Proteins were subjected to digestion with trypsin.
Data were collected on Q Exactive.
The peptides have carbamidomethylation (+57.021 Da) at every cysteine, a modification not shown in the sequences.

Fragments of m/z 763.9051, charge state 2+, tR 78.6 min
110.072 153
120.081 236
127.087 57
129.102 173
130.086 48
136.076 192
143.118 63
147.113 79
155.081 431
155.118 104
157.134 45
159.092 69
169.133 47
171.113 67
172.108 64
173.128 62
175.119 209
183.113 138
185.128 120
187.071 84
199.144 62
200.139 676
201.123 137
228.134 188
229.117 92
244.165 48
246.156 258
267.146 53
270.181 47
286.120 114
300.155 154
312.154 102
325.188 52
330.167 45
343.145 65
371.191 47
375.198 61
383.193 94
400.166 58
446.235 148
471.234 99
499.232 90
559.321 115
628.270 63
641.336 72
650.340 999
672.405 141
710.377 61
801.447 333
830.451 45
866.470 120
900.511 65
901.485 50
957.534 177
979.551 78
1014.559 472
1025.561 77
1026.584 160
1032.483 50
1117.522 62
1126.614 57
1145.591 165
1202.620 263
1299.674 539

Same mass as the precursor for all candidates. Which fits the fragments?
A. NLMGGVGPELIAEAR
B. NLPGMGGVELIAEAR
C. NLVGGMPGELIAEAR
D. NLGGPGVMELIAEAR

NLPGMGGVELIAEAR (B).

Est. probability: 0.99
Fragment annotation:
m/z 127.087: PG-CO internal
m/z 155.081: PG internal
m/z 157.134: IA-CO internal
m/z 175.119: y(1)
m/z 185.128: IA internal
m/z 200.139: a(2)
m/z 201.123: VE-CO internal
m/z 228.134: b(2)
m/z 229.117: VE internal
m/z 246.156: y(2)
m/z 286.120: PGM internal
m/z 325.188: b(3)
m/z 343.145: PGMG internal
m/z 375.198: y(3)
m/z 400.166: PGMGG internal
m/z 446.235: y(4)
m/z 499.232: PGMGGV internal
m/z 559.321: y(5)
m/z 641.336: y(13)-H2O^2+
m/z 650.340: y(13)^2+
m/z 672.405: y(6)
m/z 801.447: y(7)
m/z 900.511: y(8)
m/z 957.534: y(9)
m/z 1014.559: y(10)
m/z 1145.591: y(11)
m/z 1202.620: y(12)
m/z 1299.674: y(13)